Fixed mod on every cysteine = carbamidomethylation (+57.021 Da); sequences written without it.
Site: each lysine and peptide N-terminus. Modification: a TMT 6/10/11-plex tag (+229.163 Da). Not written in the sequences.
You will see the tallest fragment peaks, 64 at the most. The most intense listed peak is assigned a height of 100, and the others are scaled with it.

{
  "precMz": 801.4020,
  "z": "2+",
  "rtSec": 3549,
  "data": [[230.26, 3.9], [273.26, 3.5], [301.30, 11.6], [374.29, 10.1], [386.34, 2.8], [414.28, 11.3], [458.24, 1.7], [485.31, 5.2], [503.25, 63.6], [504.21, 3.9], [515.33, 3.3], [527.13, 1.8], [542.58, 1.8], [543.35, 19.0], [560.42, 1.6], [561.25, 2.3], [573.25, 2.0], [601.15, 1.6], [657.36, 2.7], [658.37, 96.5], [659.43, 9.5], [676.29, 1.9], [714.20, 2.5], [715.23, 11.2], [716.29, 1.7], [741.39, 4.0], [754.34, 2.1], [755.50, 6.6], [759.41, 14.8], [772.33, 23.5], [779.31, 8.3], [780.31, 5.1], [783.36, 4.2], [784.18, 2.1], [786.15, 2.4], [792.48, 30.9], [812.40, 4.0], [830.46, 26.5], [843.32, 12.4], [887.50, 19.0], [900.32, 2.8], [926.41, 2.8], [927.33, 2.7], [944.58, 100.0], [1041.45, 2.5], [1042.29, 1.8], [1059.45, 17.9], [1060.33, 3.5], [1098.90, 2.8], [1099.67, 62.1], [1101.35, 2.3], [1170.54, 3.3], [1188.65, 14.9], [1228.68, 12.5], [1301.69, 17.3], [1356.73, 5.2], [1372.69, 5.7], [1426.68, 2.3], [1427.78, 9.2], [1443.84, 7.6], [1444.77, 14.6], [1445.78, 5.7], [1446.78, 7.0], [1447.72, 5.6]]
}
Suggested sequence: ALEDTAGPDEQAR
Est. probability: 99%
Mods: only the fixed ones; Chemical formula: C63[13C]4H109N18[15N]O26; Intensity explained: 85%; Cleavages seen: 11 of 12; Protein's organism: Paratrimastix pyriformis; Stretches of unproven order: P8-D9
Annotated peaks:
m/z 944.58: y9
m/z 658.37: b4
m/z 503.25: y4
m/z 1099.67: b9
m/z 792.48: prec-H2O++
m/z 830.46: b6
m/z 772.33: y7
m/z 887.50: b7
m/z 543.35: b3
m/z 1059.45: y10
m/z 1301.69: y12
m/z 1188.65: y11
m/z 759.41: b5
m/z 1228.68: b10
m/z 843.32: y8
m/z 301.30: b1
m/z 414.28: b2
m/z 715.23: y6
m/z 374.29: y3
m/z 659.43: b4 M+1
m/z 1427.78: b12
m/z 1356.73: b11
m/z 485.31: y4-H2O
m/z 741.39: b5-H2O
m/z 812.40: b6-H2O
m/z 504.21: y4 M+1
m/z 1060.33: y10 M+1
m/z 273.26: a1
m/z 515.33: a3
m/z 1170.54: y11-H2O
m/z 926.41: y9-H2O
m/z 386.34: a2
m/z 1041.45: y10-H2O
m/z 754.34: y7-H2O
m/z 1042.29: y10-H2O M+1
m/z 716.29: y6 M+1

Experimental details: The sample was taken from Paratrimastix pyriformis. Recorded for this sample: material: cells; tmt channels: differential centrifugation subcellular fractions (LOPIT). The sample was digested using trypsin. For these measurements the instrument was Orbitrap Fusion and fragmentation was done by CID. Low-resolution MS/MS; allow 0.5 m/z on fragment masses.